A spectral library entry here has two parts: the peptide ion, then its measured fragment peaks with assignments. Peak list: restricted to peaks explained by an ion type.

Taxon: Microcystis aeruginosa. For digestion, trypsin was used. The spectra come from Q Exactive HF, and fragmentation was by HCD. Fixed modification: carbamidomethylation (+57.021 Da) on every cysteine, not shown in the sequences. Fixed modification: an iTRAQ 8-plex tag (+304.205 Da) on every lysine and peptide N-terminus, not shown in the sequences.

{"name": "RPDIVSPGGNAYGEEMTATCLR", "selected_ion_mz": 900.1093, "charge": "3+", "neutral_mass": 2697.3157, "mz": [136.076,158.092,175.119,212.103,326.146,337.198,393.741,443.273,448.231,461.311,477.786,486.790,549.278,563.825,592.339,620.314,649.350,649.853,673.391,684.874,721.366,786.467,852.405,857.547,885.543,944.574,954.563,972.579,981.439,1167.511,1297.727,1330.565], "abundance": [64,10,31,9,36,100,30,12,12,25,26,31,12,9,26,29,53,63,58,31,37,23,44,25,29,14,45,49,38,60,9,24], "annotation": ["imm(Y)","y1-17","y1","internal-PGG","internal-PGGN","b3^2+","b4^2+","b5^2+","y3","b1","b6-18^2+","b6^2+","y4","b8^2+","b9^2+","y5","b10^2+","b10^2+ 13C","b3","b11^2+","y6","b4","y7","a5","b5","a6","b6-18","b6","y8","y10","b10","y11"]}
Assignment confidence: 0.99

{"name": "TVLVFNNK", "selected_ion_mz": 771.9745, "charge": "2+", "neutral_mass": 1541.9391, "mz": [305.209,406.255,451.315,477.328,487.314,505.326,565.357,618.410,679.403,717.478,826.464], "abundance": [77,62,100,20,33,68,19,98,22,49,37], "annotation": ["whole tag","b1","y1","a2","b2-18","b2","y2","b3","y3","b4","y4"]}
Assignment confidence: 0.99

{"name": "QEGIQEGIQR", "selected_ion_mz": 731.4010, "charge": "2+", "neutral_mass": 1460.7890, "mz": [112.087,158.092,175.119,286.149,433.268,473.281,619.328,722.891,900.488,1029.531,1046.530], "abundance": [17,28,100,20,78,50,21,22,49,48,18], "annotation": ["imm(R-17)","y1-17","y1","y2-17","b1","y4","b3","precursor-17^2+","y8","y9","b7"]}
Assignment confidence: 0.99

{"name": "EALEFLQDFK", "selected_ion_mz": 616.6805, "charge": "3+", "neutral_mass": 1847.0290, "mz": [101.071,102.055,244.093,305.209,434.252,451.315,505.289,598.383,618.372,713.411,719.422,747.415,824.448,866.491,894.483], "abundance": [17,19,10,19,41,60,52,34,49,20,10,100,9,12,35], "annotation": ["imm(Q)","imm(E)","internal-QD","whole tag","b1","y1","b2","y2","b3","y3","a4","b4","y4-17","a5","b5"]}
Assignment confidence: 0.99

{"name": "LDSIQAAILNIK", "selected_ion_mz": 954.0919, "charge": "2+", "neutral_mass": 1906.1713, "mz": [418.293,451.314,533.320,620.363,678.438,861.494,932.535,1003.570,1116.658,1117.657], "abundance": [36,100,46,24,12,19,16,32,17,17], "annotation": ["b1","y1","b2","b3","y3","b5","b6","b7","b8","b8 13C"]}
Assignment confidence: 0.99

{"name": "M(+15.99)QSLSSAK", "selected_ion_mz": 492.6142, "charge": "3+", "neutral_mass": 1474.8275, "mz": [101.071,305.209,451.315,452.245,522.352,580.303,609.384,649.325,667.332,696.419], "abundance": [33,43,91,100,37,24,25,28,26,34], "annotation": ["imm(Q)","whole tag","y1","b1","y2","b2","y3","b3-18","b3","y4"]}
Assignment confidence: 0.99